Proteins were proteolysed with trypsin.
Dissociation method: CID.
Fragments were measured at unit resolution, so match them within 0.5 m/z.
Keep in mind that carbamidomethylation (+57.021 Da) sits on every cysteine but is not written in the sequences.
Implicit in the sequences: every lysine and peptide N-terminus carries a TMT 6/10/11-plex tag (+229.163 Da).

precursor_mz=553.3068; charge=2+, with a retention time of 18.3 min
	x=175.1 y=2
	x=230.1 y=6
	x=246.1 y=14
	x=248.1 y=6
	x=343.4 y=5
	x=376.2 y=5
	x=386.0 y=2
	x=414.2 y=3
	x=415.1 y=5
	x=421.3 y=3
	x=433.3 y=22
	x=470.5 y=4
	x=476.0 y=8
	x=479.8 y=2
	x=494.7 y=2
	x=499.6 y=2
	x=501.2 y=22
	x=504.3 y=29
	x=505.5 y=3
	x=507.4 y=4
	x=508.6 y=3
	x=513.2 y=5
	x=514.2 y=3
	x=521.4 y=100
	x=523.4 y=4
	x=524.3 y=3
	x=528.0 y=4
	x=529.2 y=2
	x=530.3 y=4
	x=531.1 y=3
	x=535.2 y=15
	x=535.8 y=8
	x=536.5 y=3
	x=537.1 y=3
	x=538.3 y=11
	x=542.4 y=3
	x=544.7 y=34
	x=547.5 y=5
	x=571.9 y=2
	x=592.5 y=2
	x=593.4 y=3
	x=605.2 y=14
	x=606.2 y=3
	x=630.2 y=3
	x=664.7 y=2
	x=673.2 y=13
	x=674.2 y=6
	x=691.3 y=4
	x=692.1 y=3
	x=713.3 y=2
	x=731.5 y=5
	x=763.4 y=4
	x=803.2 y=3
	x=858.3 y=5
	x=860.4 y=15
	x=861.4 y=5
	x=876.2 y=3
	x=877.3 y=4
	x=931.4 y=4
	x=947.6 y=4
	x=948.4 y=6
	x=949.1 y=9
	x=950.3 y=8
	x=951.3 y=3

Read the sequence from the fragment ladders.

Precursor record: m/z 553.3068 | charge 2+ | neutral mass 1104.599 Da.

The y ions, taken from the C-terminus, build up from water plus a proton (19.018):
y1 175.1: +156.1 = R
y2 246.1: +71.0 = A
y ion 605.2: +359.1 = a gap (residues unknown)
y ion 763.4: +158.2 = a gap consistent with A + S, or G + T
From the final y ion to the whole peptide (MH+): 342.2 = L/I with the terminal +229.16

b series, N-terminal end first, starting from the mass of a proton (1.007):
b2 414.2: +413.2 = a gap consistent with A + L/I, or P + S, after taking off the terminal +229.16
b3 501.2: +87.0 = S
b4 630.2: +129.0 = E
b6 860.4: +230.2 = a gap consistent with D + D, or E + T, or M + V
b7 931.4: +71.0 = A
Taking water and the last b ion from MH+ leaves 156.2 = R

Joining the ladders at b 414.2 and y 763.4: 71.0 = A

Putting the steps together: LASE{230.2}AR. This is not a full sequence. Any L could be I.

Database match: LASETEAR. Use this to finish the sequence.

- TE: calculated 230.090, observed 230.2
Peptide mass: 1104.598 Da (calculated).

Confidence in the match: high
Peaks accounted for: 175.1 -> y1+; 246.1 -> y2+; 414.2 -> b2+; 501.2 -> b3+; 544.7 -> parent-H2O++; 605.2 -> y5+; 606.2 -> y5+ 13C; 630.2 -> b4+; 713.3 -> b5-H2O+; 763.4 -> y7+; 860.4 -> b6+; 861.4 -> b6+ 13C; 931.4 -> b7+